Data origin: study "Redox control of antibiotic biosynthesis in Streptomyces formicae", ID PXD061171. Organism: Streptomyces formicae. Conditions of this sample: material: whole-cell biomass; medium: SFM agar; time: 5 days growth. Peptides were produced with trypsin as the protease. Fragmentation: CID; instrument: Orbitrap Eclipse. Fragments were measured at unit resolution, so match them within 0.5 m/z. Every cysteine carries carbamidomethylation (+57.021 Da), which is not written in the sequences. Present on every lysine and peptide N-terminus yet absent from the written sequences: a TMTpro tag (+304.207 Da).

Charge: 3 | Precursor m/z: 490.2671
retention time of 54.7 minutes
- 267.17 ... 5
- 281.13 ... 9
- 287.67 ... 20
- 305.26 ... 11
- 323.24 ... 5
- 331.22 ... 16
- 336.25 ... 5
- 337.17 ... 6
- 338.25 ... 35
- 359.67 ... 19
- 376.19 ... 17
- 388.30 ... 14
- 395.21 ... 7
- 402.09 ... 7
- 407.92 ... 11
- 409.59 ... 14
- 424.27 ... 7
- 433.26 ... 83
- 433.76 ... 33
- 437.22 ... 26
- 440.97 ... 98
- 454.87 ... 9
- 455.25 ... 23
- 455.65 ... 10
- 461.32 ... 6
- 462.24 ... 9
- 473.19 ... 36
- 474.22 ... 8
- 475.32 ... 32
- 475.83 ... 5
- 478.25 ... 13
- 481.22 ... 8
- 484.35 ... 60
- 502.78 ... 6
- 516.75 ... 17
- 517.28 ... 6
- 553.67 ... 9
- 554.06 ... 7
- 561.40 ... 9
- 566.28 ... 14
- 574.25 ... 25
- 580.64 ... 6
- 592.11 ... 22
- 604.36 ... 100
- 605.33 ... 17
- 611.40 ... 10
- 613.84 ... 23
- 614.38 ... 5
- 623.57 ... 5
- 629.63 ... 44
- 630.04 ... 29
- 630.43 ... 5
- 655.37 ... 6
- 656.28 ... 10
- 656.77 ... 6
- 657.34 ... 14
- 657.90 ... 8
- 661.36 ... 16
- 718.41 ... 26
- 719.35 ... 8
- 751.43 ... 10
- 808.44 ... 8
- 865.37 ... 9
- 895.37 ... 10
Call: AVEFGSHVYR
Est. probability: 0.99
Modified residues: only the fixed ones | Elemental formula: C61[13C]7H102N16[15N]2O18 | Calculated monoisotopic mass: 1467.7795 Da | Matched intensity: 49% | Bond coverage: 8 of 9 | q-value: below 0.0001 | Observed mass: 1467.779 Da
Identified fragments:
- 267.17 ... 5 (?)
- 281.13 ... 9 (?)
- 287.67 ... 20 (y4 2+)
- 305.26 ... 11 (?)
- 323.24 ... 5 (?)
- 331.22 ... 16 (y5 2+)
- 336.25 ... 5 (?)
- 337.17 ... 6 (?)
- 338.25 ... 35 (y2)
- 359.67 ... 19 (y6 2+)
- 376.19 ... 17 (b1)
- 388.30 ... 14 (?)
- 395.21 ... 7 (?)
- 402.09 ... 7 (?)
- 407.92 ... 11 (?)
- 409.59 ... 14 (?)
- 424.27 ... 7 (y7-H2O 2+)
- 433.26 ... 83 (y7 2+)
- 433.76 ... 33 (?)
- 437.22 ... 26 (y3)
- 440.97 ... 98 (?)
- 454.87 ... 9 (?)
- 455.25 ... 23 (?)
- 455.65 ... 10 (?)
- 461.32 ... 6 (?)
- 462.24 ... 9 (?)
- 473.19 ... 36 (?)
- 474.22 ... 8 (?)
- 475.32 ... 32 (b2)
- 475.83 ... 5 (?)
- 478.25 ... 13 (?)
- 481.22 ... 8 (?)
- 484.35 ... 60 (parent-H2O 3+)
- 502.78 ... 6 (?)
- 516.75 ... 17 (b7 2+)
- 517.28 ... 6 (?)
- 553.67 ... 9 (?)
- 554.06 ... 7 (?)
- 561.40 ... 9 (?)
- 566.28 ... 14 (b8 2+)
- 574.25 ... 25 (y4)
- 580.64 ... 6 (?)
- 592.11 ... 22 (?)
- 604.36 ... 100 (b3)
- 605.33 ... 17 (b3 isotope)
- 611.40 ... 10 (?)
- 613.84 ... 23 (?)
- 614.38 ... 5 (?)
- 623.57 ... 5 (?)
- 629.63 ... 44 (?)
- 630.04 ... 29 (?)
- 630.43 ... 5 (?)
- 655.37 ... 6 (?)
- 656.28 ... 10 (?)
- 656.77 ... 6 (?)
- 657.34 ... 14 (?)
- 657.90 ... 8 (?)
- 661.36 ... 16 (y5)
- 718.41 ... 26 (y6)
- 719.35 ... 8 (y6 isotope)
- 751.43 ... 10 (b4)
- 808.44 ... 8 (b5)
- 865.37 ... 9 (y7)
- 895.37 ... 10 (?)